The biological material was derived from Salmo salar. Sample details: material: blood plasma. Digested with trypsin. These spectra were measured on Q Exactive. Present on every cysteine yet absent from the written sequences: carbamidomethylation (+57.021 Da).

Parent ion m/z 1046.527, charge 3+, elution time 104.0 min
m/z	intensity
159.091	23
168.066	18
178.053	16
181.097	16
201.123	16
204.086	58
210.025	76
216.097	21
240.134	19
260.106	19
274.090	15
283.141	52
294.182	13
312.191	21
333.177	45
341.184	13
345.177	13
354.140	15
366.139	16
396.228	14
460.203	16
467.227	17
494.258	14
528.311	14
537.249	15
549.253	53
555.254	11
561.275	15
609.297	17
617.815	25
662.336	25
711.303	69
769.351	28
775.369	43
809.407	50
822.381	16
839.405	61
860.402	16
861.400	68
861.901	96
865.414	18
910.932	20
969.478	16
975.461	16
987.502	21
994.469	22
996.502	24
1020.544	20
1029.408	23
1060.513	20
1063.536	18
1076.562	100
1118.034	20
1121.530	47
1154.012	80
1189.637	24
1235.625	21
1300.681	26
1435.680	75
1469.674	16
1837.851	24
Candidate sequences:
1) DTTQHQKPANIWEGDVQLGPIFISEKDA [strong, 90%]
Mods: none | Chemical formula: C139H213N37O46 | Monoisotopic mass: 3136.5465 Da | Intensity explained: 50% | Cleavages seen: 13 of 27 | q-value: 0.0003 | Source protein: Zona pellucida sperm-binding protein 3 (LOC100380781, A0A1S3KPB9) | Position in protein: 410-437 | Measured neutral mass: 3136.559 Da | Order taken from the database: D1-Q6, P8-N10, W12-E13, G14-D15, G19-I21, S24-E25, K26-A28
Matched peaks:
* 159.09 = Imm-W
* 283.14 = internal PAN
* 333.18 = y3
* 345.18 = internal SEK
* 460.20 = internal SEKD
* 549.25 = y5
* 561.28 = b10(2+)
* 609.30 = b11-NH3(2+)
* 617.82 = b11(2+)
* 662.34 = y6
* 711.30 = b6
* 775.37 = b13(2+)
* 809.41 = y7
* 822.38 = b7-NH3
* 839.41 = b7
* 861.40 = b15(2+)
* 861.90 = b15(2+) M+1
* 910.93 = b16(2+)
* 1076.56 = y10
* 1121.53 = b10
* 1189.64 = y11
* 1300.68 = y12-NH3